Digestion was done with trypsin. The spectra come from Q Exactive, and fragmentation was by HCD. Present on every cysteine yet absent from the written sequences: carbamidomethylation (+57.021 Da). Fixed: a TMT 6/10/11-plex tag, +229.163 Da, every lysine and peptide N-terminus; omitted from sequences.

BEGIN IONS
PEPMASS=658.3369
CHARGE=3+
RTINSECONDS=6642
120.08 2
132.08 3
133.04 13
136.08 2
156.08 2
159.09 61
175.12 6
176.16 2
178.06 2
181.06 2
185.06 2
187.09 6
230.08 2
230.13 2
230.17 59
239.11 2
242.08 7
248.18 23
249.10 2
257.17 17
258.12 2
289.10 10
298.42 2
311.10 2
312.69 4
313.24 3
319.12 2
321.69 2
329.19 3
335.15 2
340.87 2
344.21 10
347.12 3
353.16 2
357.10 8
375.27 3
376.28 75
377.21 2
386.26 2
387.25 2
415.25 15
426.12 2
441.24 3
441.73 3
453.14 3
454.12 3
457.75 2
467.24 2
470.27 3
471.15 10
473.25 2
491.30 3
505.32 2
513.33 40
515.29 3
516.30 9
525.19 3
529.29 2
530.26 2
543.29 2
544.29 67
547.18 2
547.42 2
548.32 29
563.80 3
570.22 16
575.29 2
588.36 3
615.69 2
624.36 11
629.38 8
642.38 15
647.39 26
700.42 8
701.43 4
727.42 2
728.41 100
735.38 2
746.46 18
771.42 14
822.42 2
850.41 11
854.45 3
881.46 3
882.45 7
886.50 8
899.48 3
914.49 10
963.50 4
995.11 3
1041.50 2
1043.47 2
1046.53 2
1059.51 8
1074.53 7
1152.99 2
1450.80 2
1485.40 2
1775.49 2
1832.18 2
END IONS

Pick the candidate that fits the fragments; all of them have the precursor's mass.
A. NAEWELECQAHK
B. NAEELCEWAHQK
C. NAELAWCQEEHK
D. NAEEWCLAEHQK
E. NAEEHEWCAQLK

C - NAELAWCQEEHK. Matched b and y fragment ions: 6 for A, 4 for B, 15 for C, 4 for D and 4 for E.

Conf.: 0.99
Fragment ions: immonium C(cam) = 133.04, immonium W = 159.09, int AW-CO = 230.13, cleaved tag = 230.17, y2^2 = 257.17, int AW = 258.12, int CQ = 289.10, y3-H2O^2 = 312.69, int WC-CO = 319.12, y3^2 = 321.69, b1 = 344.21, int WC = 347.12, y1 = 376.28, y4-H2O^2 = 377.21, a2 = 387.25, b2 = 415.25, y5-H2O^2 = 441.24, y5-NH3^2 = 441.73, y2 = 513.33, a3 = 516.30, y6^2 = 530.26, b3 = 544.29, int CQEE = 547.18, y3-H2O = 624.36, y3 = 642.38, a5 = 700.42, b5 = 728.41, y4 = 771.42, y5-H2O = 881.46, y5-NH3 = 882.45, a6 = 886.50, y5 = 899.48, b6 = 914.49, y6-H2O = 1041.50, a7 = 1046.53, y6 = 1059.51, b7 = 1074.53